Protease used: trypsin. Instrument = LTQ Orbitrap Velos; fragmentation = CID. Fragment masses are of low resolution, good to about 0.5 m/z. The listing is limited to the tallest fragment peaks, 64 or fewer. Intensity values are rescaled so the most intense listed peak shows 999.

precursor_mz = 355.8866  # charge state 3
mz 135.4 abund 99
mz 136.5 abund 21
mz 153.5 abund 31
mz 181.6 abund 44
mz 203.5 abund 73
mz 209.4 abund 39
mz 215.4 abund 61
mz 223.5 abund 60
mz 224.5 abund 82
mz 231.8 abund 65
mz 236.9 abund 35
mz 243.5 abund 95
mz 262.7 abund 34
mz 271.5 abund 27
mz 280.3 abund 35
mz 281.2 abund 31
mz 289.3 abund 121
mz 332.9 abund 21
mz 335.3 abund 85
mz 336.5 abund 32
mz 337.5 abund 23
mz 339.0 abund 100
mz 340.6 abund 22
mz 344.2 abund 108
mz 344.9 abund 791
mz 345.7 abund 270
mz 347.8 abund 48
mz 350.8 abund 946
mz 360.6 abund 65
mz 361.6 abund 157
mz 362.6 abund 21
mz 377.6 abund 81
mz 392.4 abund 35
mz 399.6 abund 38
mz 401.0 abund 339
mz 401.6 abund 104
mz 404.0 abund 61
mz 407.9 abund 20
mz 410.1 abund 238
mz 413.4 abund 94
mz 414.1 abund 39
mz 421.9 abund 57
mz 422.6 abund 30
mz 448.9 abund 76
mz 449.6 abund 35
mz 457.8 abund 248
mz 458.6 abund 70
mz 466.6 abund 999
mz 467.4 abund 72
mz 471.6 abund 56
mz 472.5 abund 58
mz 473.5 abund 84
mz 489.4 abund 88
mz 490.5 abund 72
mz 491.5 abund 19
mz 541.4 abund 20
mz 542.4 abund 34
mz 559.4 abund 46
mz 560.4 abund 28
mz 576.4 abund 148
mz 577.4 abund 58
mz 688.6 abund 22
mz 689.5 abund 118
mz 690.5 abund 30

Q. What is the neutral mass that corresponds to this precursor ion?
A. M = (m/z − 1.00728) × 3 = 1064.638 Da.

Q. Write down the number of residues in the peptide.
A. Residue count: 9.

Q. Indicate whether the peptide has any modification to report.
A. Yes, modified as follows: a heavy SILAC label on K1 and a heavy SILAC label on K9.

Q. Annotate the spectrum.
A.
466.6 → y8(2+)
401.0 → y7-18(2+)
410.1 → y7(2+)
361.6 → y3
576.4 → y5
689.5 → y6
135.4 → y1-18
489.4 → y4
224.5 → y2
377.6 → b3
690.5 → y6 13C
362.6 → y3 13C

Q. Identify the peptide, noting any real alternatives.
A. K(+6.02)IEISQHAK(+6.02) (0.99)